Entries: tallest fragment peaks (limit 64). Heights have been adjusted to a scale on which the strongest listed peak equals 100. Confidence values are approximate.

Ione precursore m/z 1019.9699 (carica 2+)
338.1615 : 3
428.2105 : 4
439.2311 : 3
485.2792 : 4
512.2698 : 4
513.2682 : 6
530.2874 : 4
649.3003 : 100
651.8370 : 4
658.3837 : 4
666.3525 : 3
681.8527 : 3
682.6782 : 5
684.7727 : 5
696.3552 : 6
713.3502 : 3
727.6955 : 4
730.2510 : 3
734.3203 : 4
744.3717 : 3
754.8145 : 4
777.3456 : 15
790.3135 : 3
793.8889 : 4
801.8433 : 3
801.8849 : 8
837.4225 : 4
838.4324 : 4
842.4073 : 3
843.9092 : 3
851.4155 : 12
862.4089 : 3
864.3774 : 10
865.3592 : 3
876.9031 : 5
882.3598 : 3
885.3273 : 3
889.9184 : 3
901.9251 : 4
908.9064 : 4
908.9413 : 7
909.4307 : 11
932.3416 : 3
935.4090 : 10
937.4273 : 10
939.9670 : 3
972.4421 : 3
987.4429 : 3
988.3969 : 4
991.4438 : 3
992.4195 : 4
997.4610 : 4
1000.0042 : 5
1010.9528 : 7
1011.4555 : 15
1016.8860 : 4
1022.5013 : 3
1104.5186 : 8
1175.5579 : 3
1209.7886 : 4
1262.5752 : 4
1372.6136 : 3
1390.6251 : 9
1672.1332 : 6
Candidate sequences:
1. GSVTGATC(+57.02)KELASQPDVDGF: 90%
Mods: carbamidomethylation on C8
Chemical formula: C85H135N23O33S
Matched intensity: 57%
Cleavages seen: 12 of 19
Observed mass: 2037.925 Da
Fragment ions: 649.3003: y6, 734.3203: b8, 744.3717: b15^2+, 777.3456: y7, 801.8849: b16^2+, 842.4073: b17-H2O^2+, 851.4155: b17^2+, 862.4089: b9, 864.3774: y8, 889.9184: y17-NH3^2+, 908.9064: b18^2+, 935.4090: y9, 937.4273: b19^2+, 991.4438: b10, 1010.9528: p-H2O^2+, 1011.4555: p-NH3^2+, 1104.5186: b11, 1175.5579: b12, 1262.5752: b13, 1372.6136: b14-H2O, 1390.6251: b14

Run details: Taxon: Homo sapiens. Recorded for this sample: material: neural retina; clinical group: healthy (no visual impairment). Digested with chymotrypsin. Instrument: timsTOF Pro 2.